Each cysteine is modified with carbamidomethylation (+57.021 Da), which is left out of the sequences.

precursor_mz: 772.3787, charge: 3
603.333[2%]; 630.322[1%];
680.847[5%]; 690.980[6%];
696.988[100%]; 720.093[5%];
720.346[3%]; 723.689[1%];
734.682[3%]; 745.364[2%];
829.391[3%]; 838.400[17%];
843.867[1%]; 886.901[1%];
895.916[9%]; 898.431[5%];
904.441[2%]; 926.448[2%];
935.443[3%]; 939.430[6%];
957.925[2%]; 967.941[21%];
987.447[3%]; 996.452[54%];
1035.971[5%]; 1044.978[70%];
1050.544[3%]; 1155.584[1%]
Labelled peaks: 630.322 is y11++, 680.847 is y12++, 696.988 is y20+++, 734.682 is y21+++, 745.364 is y13++, 829.391 is y15-H2O++, 838.400 is y15++, 886.901 is y16-H2O++, 895.916 is y16++, 939.430 is y17++, 967.941 is y18++, 987.447 is y19-H2O++, 996.452 is y19++, 1035.971 is y20-H2O++, 1044.978 is y20++, 1155.584 is y10-NH3
Putative peptide: ILPGGSDEGETSIEQAGRDVER (90%)
Mass error: +4.6 ppm
Share of listed intensity explained: 90%
Observed mass: 2314.114 Da

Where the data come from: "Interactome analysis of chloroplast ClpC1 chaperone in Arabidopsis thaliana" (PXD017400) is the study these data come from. Taxonomy: Arabidopsis thaliana. Sample conditions: material: rosette leaf, StrepTactin affinity eluate. The proteins were cleaved with trypsin. The peptides were measured on Q Exactive.